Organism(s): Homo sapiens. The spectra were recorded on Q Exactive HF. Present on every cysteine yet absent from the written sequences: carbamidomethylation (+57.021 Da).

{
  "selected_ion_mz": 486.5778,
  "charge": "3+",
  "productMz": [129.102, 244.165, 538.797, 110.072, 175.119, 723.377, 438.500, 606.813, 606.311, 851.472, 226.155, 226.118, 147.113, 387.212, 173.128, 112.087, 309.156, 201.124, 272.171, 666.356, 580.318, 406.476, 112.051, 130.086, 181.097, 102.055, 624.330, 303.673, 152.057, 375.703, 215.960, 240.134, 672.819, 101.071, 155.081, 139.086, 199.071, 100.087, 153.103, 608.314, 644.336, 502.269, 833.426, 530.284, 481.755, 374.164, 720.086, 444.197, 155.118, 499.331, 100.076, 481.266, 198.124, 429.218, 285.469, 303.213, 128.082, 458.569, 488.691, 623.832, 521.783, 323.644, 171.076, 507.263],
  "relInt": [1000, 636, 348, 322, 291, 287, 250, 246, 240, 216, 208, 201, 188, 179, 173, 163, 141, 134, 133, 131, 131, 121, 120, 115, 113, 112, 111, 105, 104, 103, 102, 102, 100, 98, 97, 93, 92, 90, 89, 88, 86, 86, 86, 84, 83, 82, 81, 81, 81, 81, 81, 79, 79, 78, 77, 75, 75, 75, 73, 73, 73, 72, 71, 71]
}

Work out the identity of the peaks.
129.102  y(1)-H2O
244.165  y(2)
538.797  y(10)++
110.072  immonium H
723.377  y(7)
851.472  y(8)
226.155  y(2)-H2O
147.113  y(1)
173.128  a(2)
201.124  b(2)
666.356  y(6)
580.318  y(11)-H3PO4++
130.086  y(1)-NH3
624.330  y(12)-H3PO4++ isotope
672.819  y(12)++
101.071  immonium Q
530.284  y(10)-NH3++
481.755  y(9)-NH3++
481.266  y(9)-H2O++
623.832  y(12)-H3PO4++

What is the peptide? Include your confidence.
LST(ph)PQKGPSTHPK [0.98]

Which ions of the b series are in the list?
b2.

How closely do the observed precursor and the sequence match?
The calculated m/z is 486.5765, so the error is +2.8 ppm.